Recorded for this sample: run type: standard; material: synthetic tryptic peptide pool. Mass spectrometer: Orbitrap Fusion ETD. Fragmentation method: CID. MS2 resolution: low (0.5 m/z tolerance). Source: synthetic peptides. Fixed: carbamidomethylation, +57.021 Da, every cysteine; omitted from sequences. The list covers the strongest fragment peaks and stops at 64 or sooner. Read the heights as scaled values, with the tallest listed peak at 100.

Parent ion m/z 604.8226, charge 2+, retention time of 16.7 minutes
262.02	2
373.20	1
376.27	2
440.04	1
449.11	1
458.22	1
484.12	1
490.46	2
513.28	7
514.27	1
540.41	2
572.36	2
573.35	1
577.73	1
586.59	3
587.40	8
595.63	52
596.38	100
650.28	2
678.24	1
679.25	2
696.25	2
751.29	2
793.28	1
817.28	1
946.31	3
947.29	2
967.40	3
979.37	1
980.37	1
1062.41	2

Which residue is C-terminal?
R (arginine).

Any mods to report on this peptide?
No modifications to list.

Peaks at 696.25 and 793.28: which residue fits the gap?
The gap comes to 97.03. The residue that fits is proline (P), residue mass 97.05.

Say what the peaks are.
[(595.63, "precursor-H2O++"), (513.28, "y4"), (967.40, "y8"), (696.25, "b6"), (751.29, "y6"), (679.25, "b6-NH3"), (514.27, "y4 iso1"), (793.28, "b7")]

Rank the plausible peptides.
QLTDTHPIQR [99%]